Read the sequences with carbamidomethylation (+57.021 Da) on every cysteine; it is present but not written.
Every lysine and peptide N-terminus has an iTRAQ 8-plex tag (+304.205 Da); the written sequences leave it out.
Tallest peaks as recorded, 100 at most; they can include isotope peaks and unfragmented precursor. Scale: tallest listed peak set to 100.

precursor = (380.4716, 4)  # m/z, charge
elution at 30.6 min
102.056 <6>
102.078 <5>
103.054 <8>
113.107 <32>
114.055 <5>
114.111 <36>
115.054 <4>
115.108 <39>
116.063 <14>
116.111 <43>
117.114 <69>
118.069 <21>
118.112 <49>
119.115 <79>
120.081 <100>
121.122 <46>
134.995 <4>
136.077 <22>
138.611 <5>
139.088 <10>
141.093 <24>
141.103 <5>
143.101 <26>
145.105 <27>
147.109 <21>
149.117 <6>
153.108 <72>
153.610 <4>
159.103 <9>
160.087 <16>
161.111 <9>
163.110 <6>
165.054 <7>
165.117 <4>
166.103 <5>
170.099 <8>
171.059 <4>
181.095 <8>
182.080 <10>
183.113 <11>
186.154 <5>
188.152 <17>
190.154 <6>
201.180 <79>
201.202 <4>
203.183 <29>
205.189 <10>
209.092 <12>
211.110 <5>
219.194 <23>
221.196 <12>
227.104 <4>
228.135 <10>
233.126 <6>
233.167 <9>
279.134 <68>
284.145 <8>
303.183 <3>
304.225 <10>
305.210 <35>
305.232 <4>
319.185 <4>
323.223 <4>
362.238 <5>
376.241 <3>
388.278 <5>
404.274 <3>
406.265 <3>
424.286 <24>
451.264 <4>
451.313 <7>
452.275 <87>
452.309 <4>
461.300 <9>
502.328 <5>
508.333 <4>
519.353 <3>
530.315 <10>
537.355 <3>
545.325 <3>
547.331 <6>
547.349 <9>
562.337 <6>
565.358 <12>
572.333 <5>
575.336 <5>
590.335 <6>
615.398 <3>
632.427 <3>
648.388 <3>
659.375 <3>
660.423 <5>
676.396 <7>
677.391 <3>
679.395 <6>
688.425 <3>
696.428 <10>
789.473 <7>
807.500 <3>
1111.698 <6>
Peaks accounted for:
113.107 reporter ion
114.111 reporter ion
115.108 reporter ion
116.111 reporter ion
117.114 reporter ion
118.112 reporter ion
119.115 reporter ion
121.122 reporter ion
136.077 Imm-Y
182.080 y1
279.134 y2
305.210 cleaved tag
424.286 a1
452.275 b1
537.355 a2
547.349 b2-H2O
565.358 b2
660.423 internal-LNK
679.395 b3
789.473 internal-LNKE
1111.698 b4
Candidate sequences:
* FLNKEPY [99%]
Molecular formula: C58[13C]14H111N15[15N]2O18; Theoretical neutral mass: 1517.8703 Da; Precursor mass error: -8.6 ppm; Share of listed intensity explained: 45%; Bonds covered: 6 of 6; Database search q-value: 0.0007

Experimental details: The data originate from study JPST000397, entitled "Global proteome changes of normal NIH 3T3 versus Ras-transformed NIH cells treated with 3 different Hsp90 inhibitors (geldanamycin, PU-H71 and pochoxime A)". In terms of species, the sample is from Mus musculus. The sample: material: cultured fibroblast cells; time: 24 h treatment; medium: DMEM with 10% fetal bovine serum; mixed in run: normal NIH-3T3 and Ras-transformed NIH-3T3 cells treated with vehicle (DMSO), geldanamycin, PU-H71 or pochoxime A. Protease used: trypsin. Recorded on TripleTOF 5600.